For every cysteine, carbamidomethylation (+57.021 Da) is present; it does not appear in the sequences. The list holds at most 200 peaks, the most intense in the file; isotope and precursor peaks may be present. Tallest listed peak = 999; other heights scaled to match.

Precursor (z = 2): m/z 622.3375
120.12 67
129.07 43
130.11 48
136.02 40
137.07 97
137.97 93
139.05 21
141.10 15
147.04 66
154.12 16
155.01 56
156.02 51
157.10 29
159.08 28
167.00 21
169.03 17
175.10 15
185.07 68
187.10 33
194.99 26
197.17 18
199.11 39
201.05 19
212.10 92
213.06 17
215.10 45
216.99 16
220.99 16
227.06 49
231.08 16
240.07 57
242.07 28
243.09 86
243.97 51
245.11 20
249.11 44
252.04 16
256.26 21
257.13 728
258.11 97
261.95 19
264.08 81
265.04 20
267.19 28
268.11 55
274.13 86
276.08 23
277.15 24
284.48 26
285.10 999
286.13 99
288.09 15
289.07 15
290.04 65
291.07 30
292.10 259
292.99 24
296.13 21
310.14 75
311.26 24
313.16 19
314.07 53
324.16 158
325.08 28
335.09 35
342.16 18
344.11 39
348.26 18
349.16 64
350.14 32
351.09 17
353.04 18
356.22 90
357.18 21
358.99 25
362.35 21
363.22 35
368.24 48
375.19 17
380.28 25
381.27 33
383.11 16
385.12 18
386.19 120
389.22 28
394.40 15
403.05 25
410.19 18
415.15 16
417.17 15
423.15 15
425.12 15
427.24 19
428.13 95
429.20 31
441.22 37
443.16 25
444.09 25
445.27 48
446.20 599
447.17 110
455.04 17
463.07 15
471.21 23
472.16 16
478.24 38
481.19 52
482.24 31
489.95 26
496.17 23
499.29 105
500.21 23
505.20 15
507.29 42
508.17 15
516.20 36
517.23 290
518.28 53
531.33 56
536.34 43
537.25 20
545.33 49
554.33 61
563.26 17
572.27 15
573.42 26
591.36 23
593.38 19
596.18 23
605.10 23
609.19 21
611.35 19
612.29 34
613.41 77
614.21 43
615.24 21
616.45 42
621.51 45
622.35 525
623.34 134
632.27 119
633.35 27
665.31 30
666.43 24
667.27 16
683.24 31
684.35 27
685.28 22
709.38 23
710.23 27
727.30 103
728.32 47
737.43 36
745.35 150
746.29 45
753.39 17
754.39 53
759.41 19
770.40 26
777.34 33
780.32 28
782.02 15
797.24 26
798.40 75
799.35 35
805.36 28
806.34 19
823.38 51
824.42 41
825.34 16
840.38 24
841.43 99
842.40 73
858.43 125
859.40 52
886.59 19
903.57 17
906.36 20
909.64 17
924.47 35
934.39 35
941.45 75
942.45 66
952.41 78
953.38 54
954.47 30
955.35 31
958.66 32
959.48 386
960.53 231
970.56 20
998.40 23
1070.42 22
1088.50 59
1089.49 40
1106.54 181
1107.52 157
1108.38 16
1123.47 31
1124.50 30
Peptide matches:
1. HFTILDAPGHK[Label:13C(6)15N(2)]	near certain, 99%
Precursor error: +0.3 ppm; Matched intensity: 50%; Cleavages seen: 10 of 10; Order not shown by the fragments: none
Labelled peaks:
| m/z | ion |
|---|---|
| 120.12 | imm F |
| 137.07 | y1-H2O |
| 155.01 | y1 |
| 257.13 | a2 |
| 274.13 | y2-H2O |
| 285.10 | b2 |
| 292.10 | y2 |
| 349.16 | y3 |
| 386.19 | b3 |
| 428.13 | y4-H2O |
| 446.20 | y4 |
| 447.17 | y4 isotope |
| 481.19 | b4-H2O |
| 499.29 | b4 |
| 517.23 | y5 |
| 518.28 | y5 isotope |
| 612.29 | b5 |
| 632.27 | y6 |
| 633.35 | y6 isotope |
| 727.30 | b6 |
| 745.35 | y7 |
| 746.29 | y7 isotope |
| 780.32 | b7-H2O |
| 798.40 | b7 |
| 799.35 | b7 isotope |
| 840.38 | y8-H2O |
| 841.43 | y8-NH3 |
| 858.43 | y8 |
| 859.40 | y8 isotope |
| 934.39 | b9-H2O |
| 941.45 | y9-H2O |
| 952.41 | b9 |
| 953.38 | b9 isotope |
| 959.48 | y9 |
| 960.53 | y9 isotope |
| 1088.50 | y10-H2O |
| 1106.54 | y10 |
| 1107.52 | y10 isotope |

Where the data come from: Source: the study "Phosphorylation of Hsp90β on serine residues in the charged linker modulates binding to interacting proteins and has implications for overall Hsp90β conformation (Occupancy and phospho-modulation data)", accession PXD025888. Biological source: Homo sapiens. Source instrument: Orbitrap Fusion. MS2 resolution: low (0.5 m/z tolerance).